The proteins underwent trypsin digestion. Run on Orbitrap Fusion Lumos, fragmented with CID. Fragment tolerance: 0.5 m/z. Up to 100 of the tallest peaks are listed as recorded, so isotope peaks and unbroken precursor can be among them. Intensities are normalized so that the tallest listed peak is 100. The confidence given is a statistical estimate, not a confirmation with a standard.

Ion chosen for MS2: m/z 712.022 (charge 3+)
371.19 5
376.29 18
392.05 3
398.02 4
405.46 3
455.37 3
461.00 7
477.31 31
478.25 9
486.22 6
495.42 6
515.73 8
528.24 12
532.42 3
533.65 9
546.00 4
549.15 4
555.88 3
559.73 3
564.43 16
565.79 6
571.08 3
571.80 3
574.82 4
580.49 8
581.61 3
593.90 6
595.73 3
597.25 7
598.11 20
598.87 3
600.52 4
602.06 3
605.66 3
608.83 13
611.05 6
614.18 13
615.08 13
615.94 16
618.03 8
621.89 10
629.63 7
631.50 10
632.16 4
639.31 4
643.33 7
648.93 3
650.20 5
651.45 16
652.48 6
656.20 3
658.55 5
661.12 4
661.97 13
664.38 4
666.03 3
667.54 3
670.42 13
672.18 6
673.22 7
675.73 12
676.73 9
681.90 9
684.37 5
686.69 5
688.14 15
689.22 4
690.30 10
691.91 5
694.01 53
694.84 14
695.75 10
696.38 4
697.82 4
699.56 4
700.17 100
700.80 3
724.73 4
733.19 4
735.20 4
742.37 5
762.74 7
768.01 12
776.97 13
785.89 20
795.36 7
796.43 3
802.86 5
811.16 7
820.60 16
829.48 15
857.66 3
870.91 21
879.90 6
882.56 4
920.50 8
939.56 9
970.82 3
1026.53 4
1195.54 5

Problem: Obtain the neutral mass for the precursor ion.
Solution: The neutral mass is 2133.044 Da, from (m/z − 1.00728) × 3.

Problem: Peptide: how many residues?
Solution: The peptide is 18 residues long.

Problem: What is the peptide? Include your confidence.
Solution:
- DDK[+229.1629]GSTSSTSGSSGSSTK[+229.1629]: 99%

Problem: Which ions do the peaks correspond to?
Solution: [(376.29, "y1+"), (477.31, "y2+"), (478.25, "y2+ iso1"), (564.43, "y3+ or y10++"), (651.45, "y4+ or y12++"), (670.42, "b12++"), (776.97, "b15-H2O++"), (785.89, "b15++"), (820.60, "b16-H2O++"), (829.48, "b16++"), (870.91, "b17-H2O++"), (882.56, "y7+"), (920.50, "b7+"), (939.56, "y8+"), (1026.53, "y9+"), (1195.54, "b10+")]